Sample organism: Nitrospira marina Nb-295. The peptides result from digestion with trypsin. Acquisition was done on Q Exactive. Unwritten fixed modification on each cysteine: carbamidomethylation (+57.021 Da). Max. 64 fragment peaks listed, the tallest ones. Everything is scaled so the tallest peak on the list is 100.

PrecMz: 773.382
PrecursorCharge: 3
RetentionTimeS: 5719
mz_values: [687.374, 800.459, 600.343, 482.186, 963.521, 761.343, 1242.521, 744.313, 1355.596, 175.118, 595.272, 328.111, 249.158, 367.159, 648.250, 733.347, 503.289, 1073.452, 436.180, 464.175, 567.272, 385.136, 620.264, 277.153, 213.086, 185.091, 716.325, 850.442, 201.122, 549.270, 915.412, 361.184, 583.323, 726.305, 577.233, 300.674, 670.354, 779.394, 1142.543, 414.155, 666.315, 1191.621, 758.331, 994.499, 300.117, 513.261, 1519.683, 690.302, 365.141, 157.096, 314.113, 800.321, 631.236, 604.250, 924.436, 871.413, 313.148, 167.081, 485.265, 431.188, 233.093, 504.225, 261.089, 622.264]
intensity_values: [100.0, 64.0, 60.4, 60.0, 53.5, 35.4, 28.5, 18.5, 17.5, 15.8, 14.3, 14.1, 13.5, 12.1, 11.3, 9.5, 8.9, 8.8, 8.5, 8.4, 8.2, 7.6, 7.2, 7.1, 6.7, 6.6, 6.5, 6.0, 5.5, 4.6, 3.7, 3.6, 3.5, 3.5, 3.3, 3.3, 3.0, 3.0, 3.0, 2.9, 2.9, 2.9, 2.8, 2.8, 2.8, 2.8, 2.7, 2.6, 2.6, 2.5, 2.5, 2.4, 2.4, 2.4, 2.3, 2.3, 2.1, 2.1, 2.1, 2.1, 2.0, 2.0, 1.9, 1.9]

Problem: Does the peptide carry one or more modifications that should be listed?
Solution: No reportable modification.

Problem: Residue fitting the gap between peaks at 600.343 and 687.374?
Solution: Subtraction gives 87.031, which matches the residue mass of serine (S) (87.032).

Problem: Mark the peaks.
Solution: 175.118 -> y1 +R; 503.289 -> y4 +SQI; 600.343 -> y5 +P; 300.674 -> y5^2; 687.374 -> y6 +S; 800.459 -> y7 +I; 963.521 -> y8 +Y; 1191.621 -> y10 +DI; 779.394 -> y14^2; 648.250 -> b6; 761.343 -> b7 +L; 915.412 -> b9 +PG; 1242.521 -> b12 +PDD; 1355.596 -> b13 +I; 583.323 -> y5-NH3; 670.354 -> y6-NH3; 631.236 -> b6-NH3; 744.313 -> b7-NH3; 620.264 -> a6; 733.347 -> a7; 157.096 -> int SP-CO; 167.081 -> int SP-H2O; 185.091 -> int SP; 201.122 -> int IS; 213.086 -> int PD; 249.158 -> int YL-CO; 277.153 -> int YL; 300.117 -> int PDS; 313.148 -> int PSQ; 328.111 -> int PDD; 365.141 -> int SNY; 367.159 -> int PGPD; 385.136 -> int GPDD; 482.186 -> int PGPDD; 595.272 -> int PGPDDI; 690.302 -> int PDSNYL

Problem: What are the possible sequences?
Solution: APDSNYLPGPDDIYISPSQIR
Certainty: 99%
Other candidates: -

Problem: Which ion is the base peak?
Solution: The m/z 687.374 peak is y6, meaning the last 6 residues (SPSQIR), charge 1+.

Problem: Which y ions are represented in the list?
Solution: y1, y4, y5, y6, y7, y8, y10 and y14.